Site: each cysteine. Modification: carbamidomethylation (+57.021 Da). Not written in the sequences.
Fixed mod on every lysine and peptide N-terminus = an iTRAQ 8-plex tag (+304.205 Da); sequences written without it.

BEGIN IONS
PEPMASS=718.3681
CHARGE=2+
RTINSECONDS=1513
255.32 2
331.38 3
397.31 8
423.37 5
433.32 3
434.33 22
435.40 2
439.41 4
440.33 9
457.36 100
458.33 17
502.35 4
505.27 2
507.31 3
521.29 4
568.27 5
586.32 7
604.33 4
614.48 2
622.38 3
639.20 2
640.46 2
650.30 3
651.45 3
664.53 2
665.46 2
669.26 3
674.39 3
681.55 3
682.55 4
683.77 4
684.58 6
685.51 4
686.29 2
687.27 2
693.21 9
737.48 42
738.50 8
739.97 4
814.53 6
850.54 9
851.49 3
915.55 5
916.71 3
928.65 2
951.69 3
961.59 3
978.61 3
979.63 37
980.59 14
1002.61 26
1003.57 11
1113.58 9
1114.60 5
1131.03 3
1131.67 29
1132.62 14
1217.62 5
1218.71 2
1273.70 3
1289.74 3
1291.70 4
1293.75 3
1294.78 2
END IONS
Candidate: ESTDLEPGAGR (almost certain, 99%)
Modifications: only the fixed ones; Formula: C52[13C]7H98N17[15N]O23; Theoretical neutral mass: 1434.7257 Da; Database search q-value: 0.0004; Neutral mass: 1434.722 Da
Fragment annotation: [(457.36, "y5"), (737.48, "b4"), (979.63, "b6"), (1002.61, "y10"), (434.33, "b1"), (980.59, "b6 13C"), (1003.57, "y10 13C"), (850.54, "b5"), (440.33, "y5-NH3"), (738.50, "b4 13C"), (586.32, "y6"), (814.53, "y8"), (915.55, "y9"), (521.29, "b2"), (682.55, "y7-NH3"), (604.33, "b3-H2O"), (622.38, "b3"), (961.59, "b6-H2O"), (851.49, "b5 13C"), (916.71, "y9 13C"), (681.55, "y7-H2O"), (435.40, "b1 13C")]

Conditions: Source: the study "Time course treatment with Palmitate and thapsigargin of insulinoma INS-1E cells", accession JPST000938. The sample comes from Rattus rattus. Experimental condition: material: INS-1E insulinoma cells; strain: INS-1E. Digest: trypsin. The mass spectrometer used was LTQ Orbitrap Velos, with CID as the fragmentation method. Low-resolution MS/MS; allow 0.5 m/z on fragment masses.